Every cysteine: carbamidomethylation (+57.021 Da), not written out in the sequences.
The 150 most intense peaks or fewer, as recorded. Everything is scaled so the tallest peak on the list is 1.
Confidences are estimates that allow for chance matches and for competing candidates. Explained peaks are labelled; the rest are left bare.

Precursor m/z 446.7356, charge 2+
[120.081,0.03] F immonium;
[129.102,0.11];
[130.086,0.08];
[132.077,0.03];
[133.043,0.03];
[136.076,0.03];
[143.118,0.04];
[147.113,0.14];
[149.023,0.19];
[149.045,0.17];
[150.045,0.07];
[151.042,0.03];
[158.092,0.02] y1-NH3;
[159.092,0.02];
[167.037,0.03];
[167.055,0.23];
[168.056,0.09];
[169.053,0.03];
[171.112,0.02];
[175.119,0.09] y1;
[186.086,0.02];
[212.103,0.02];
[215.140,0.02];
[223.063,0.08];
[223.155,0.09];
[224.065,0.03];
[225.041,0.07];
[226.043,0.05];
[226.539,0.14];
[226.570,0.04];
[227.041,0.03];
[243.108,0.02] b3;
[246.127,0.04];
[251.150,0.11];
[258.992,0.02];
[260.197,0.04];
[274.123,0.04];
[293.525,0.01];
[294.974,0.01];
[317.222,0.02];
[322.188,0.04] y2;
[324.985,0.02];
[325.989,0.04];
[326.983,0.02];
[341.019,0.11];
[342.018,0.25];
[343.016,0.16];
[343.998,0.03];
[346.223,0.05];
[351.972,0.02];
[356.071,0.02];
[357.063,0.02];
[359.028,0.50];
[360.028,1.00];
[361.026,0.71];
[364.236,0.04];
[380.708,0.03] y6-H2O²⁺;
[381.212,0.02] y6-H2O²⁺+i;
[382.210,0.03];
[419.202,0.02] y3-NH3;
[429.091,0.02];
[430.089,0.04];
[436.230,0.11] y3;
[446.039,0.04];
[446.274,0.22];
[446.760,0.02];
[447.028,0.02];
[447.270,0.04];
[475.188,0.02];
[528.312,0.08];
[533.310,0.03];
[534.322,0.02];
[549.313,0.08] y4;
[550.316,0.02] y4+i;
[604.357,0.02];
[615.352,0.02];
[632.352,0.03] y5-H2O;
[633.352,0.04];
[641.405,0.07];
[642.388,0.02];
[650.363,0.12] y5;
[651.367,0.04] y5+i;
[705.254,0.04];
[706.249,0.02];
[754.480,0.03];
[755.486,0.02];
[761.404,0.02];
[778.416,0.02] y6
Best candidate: GGQTINFR - probable, 90%
Chemical formula: C38H61N13O12
Theoretical neutral mass: 891.4563 Da
Backbone bonds with an ion: 6 of 7
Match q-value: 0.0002
Order not shown by the fragments: none

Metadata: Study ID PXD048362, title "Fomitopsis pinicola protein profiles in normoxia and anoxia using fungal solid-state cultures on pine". Sample organism: Fomitopsis pinicola. enzyme=trypsin. Mass spectrometer: Orbitrap Exploris 480.